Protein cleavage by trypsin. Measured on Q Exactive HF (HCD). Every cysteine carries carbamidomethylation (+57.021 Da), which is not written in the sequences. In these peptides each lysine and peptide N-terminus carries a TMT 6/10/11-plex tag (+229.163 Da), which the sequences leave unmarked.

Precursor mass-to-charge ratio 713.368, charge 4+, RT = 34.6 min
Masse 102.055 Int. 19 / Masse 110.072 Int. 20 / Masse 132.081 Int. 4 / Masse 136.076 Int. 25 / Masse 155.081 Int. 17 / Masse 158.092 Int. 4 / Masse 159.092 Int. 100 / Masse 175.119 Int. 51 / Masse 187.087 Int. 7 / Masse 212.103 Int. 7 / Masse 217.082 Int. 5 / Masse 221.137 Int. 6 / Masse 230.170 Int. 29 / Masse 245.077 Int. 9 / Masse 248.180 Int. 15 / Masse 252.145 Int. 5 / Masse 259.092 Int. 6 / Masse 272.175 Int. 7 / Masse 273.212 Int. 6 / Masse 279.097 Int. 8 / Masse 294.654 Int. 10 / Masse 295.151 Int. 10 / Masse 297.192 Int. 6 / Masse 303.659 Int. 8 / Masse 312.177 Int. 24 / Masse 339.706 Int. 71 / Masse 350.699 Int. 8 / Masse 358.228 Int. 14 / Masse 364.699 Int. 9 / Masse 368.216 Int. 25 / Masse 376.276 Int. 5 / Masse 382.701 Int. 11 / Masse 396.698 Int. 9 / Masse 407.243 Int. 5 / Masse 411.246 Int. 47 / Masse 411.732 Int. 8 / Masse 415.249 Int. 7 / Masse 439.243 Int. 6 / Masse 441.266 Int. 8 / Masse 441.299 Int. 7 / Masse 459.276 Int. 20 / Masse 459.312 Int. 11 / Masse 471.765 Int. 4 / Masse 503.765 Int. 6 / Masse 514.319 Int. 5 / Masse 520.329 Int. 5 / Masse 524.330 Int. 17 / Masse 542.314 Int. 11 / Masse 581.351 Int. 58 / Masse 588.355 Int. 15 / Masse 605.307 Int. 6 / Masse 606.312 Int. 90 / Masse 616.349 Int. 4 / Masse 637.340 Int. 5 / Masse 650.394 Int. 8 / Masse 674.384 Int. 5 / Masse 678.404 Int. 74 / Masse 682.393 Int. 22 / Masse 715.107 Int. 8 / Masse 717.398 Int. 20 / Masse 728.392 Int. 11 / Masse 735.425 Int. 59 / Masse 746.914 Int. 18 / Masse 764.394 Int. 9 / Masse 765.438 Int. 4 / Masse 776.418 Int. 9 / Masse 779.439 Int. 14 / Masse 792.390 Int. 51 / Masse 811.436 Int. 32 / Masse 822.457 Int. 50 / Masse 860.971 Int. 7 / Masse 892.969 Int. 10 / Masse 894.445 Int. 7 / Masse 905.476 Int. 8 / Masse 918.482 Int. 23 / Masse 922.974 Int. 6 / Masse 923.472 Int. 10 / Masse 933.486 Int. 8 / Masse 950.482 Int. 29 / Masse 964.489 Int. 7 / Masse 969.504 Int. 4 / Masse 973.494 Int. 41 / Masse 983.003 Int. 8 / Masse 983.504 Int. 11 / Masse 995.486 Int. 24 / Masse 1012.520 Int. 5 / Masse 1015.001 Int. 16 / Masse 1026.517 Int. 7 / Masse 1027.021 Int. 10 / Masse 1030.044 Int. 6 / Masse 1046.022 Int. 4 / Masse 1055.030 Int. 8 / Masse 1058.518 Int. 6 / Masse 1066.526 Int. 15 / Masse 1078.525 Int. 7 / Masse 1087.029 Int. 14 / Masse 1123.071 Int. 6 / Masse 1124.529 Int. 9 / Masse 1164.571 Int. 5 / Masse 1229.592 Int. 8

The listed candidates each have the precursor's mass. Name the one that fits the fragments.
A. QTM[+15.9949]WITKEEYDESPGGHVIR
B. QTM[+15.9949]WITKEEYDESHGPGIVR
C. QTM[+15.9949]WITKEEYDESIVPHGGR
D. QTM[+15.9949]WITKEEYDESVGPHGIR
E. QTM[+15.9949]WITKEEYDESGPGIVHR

Best fit: E
Ion types: b and y; matched: 25 for A, 23 for B, 23 for C, 23 for D and 30 for E.

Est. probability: 99%
Fragment ions: immonium E at 102.055; immonium H at 110.072; immonium Y at 136.076; int GP at 155.081; y(1)-NH3 at 158.092; immonium W at 159.092; y(1) at 175.119; int GPG at 212.103; int ES at 217.082; tag ion at 230.170; int DE at 245.077; int EE at 259.092; int YD at 279.097; y(2)-NH3 at 295.151; y(2) at 312.177; y(6)++ at 339.706; b(1) at 358.228; y(7)++ at 368.216; int GIVH at 407.243; y(3) at 411.246; y(8)++ at 411.732; b(2)-H2O at 441.266; int TK-H2O at 441.299; b(2) at 459.276; int TK at 459.312; y(4) at 524.330; b(3)-CH4SO at 542.314; y(5) at 581.351; int TKE at 588.355; b(3) at 606.312; int KEE at 616.349; y(6) at 678.404; b(7)++ at 682.393; int TKEE at 717.398; b(4)-CH4SO at 728.392; y(7) at 735.425; b(8)++ at 746.914; a(4) at 764.394; b(4) at 792.390; b(9)++ at 811.436; y(8) at 822.457; b(10)++ at 892.969; b(5) at 905.476; y(14)++ at 922.974; y(14)++ 13C at 923.472; y(9)-H2O at 933.486; b(11)++ at 950.482; y(15)-H2O++ at 964.489; y(15)++ at 973.494; b(12)++ at 1015.001; y(16)++ at 1030.044; b(13)++ at 1058.518; y(10) at 1066.526; b(14)-NH3++ at 1078.525; b(14)++ at 1087.029; y(17)++ at 1123.071; y(11) at 1229.592